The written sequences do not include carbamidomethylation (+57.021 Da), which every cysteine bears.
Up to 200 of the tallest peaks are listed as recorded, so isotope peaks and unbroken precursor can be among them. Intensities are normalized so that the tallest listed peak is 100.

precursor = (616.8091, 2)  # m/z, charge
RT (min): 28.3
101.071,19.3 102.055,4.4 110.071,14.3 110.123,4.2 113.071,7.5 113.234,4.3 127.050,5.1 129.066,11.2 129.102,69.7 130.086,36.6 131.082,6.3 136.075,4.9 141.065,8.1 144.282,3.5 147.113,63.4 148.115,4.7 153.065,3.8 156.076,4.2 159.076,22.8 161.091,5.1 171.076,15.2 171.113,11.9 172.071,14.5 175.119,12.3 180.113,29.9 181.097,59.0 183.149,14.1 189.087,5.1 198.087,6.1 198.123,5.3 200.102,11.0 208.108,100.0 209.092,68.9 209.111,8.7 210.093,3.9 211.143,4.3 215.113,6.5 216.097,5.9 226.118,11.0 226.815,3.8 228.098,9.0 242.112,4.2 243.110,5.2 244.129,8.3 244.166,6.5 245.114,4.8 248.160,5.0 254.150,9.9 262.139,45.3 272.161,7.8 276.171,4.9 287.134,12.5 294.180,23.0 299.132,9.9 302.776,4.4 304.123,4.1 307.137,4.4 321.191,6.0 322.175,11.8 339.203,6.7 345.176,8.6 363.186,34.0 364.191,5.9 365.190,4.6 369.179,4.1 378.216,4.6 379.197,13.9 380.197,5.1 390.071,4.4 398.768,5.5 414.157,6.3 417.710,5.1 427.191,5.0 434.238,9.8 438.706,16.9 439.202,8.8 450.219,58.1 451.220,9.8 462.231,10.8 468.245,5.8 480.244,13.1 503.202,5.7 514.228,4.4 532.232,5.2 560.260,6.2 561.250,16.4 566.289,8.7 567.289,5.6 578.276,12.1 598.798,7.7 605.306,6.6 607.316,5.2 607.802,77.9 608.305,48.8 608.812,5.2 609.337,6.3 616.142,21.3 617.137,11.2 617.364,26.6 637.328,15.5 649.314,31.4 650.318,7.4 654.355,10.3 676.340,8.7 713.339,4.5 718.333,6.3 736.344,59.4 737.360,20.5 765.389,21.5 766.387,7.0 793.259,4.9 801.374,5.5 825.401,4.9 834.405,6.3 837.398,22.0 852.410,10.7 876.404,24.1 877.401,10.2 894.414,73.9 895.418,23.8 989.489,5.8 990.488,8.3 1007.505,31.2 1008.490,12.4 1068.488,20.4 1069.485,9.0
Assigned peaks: y1 +K at 147.11, y2 +D at 262.14, y3 +T at 363.19, y4 +S at 450.22, y5 +Q at 578.28, y6 +A at 649.31, y7 +S at 736.34, y8 +T at 837.40, y9 +G at 894.41, y10 +I at 1007.51, b2 +QP at 226.12, b3 +I at 339.20, y1-H2O at 129.10, y1-NH3 at 130.09, y2-H2O at 244.13, y2-NH3 at 245.11, y3-H2O at 345.18, y5-NH3 at 561.25, y7-H2O at 718.33, y9-H2O at 876.40, y9-H2O++ at 438.71, y9-NH3++ at 439.20, y10-H2O at 989.49, b2-H2O at 208.11, b2-NH3 at 209.09, b3-H2O at 321.19, b3-NH3 at 322.18, b4-H2O at 378.22, b4-NH3 at 379.20, b5-NH3 at 480.24, b6-H2O at 566.29, b7-H2O at 637.33, b8-H2O at 765.39, b11-H2O at 1068.49, a1 at 101.07, a2 at 198.12, p-H2O++ at 607.80, int(GT-CO) at 131.08, int(GT-H2O) at 141.07, int(GT) at 159.08, int(TS-CO) at 161.09, int(TS-H2O) at 171.08, int(IG) at 171.11, int(PI-CO) at 183.15, int(TS) at 189.09, int(QS-H2O) at 198.09, int(AQ) at 200.10, int(PI) at 211.14, int(QS) at 216.10, int(IGT-H2O) at 254.15, int(IGT) at 272.16, int(SAQ) at 287.13, y1 13C at 148.12, b2-H2O 13C at 209.11, b2-NH3 13C at 210.09, y3 13C at 364.19, b4-NH3 13C at 380.20, y4 13C at 451.22, b6-H2O 13C at 567.29, p-H2O++ 13C at 608.31, p-H2O++ 13C2 at 608.81, y6 13C at 650.32, b8-H2O 13C at 766.39, y9-H2O 13C at 877.40, y9 13C at 895.42, b11-H2O 13C at 1069.49
Possible peptides:
1. QPIGTSAQSTDK	99%
Modifications: none
Molecular formula: C50H85N15O21
Calculated mass: 1231.6044 Da
Precursor mass error: -0.6 ppm
Bonds covered: 10 of 11
Neutral mass: 1231.604 Da
Order not fixed by the main ion series: Q1-P2

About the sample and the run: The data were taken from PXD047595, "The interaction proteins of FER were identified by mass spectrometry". Sampled organism(s): Arabidopsis thaliana. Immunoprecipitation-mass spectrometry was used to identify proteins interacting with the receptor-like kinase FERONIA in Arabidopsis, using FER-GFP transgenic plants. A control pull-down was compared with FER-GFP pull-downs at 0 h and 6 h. The digest was prepared with trypsin. The instrument in this experiment was Q Exactive Plus; ions were fragmented by HCD.